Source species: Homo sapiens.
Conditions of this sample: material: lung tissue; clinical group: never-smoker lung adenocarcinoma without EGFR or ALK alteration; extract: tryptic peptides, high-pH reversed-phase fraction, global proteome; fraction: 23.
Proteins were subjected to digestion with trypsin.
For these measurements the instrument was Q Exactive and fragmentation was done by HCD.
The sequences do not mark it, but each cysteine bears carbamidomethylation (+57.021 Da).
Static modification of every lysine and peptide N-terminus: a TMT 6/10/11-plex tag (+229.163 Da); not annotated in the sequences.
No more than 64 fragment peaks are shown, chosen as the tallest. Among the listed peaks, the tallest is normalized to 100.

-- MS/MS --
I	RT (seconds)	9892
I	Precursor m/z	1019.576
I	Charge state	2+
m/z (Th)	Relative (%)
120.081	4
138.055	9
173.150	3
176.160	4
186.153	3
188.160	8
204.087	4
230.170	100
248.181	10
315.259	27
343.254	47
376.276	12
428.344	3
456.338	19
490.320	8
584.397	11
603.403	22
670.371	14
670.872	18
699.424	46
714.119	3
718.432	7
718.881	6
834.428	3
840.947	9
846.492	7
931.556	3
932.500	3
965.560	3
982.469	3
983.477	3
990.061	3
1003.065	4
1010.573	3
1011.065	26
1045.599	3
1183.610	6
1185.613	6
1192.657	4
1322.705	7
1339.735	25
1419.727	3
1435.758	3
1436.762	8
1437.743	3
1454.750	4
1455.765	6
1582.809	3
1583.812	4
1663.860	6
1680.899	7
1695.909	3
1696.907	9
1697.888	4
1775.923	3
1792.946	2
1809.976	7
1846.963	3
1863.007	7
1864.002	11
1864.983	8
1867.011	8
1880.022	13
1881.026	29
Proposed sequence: LLQDFFNGRDLNK
Est. probability: 0.99
Modified residues: only the fixed ones
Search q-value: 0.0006
Organism: Homo sapiens
Observed mass: 2037.137 Da
Annotation: Imm-F = 120.081; cleaved tag = 230.170; a_1 = 315.259; b_1 = 343.254; y_1 = 376.276; a_2 = 428.344; b_2 = 456.338; y_2 = 490.320; b_3 = 584.397; y_3 = 603.403; y_9^2 = 670.371; y_9^2 M+1 = 670.872; b_4 = 699.424; y_4 = 718.432; y_10-18^2 = 718.881; b_5 = 846.492; y_6 = 931.556; precursor-18^2 = 1010.573; precursor-17^2 = 1011.065; y_7 = 1045.599; y_8 = 1192.657; y_9-17 = 1322.705; y_9 = 1339.735; b_10 = 1435.758; y_10-18 = 1436.762; y_10-17 = 1437.743; y_10 = 1454.750; y_10 M+1 = 1455.765; y_11 = 1582.809; y_11 M+1 = 1583.812; y_12 = 1695.909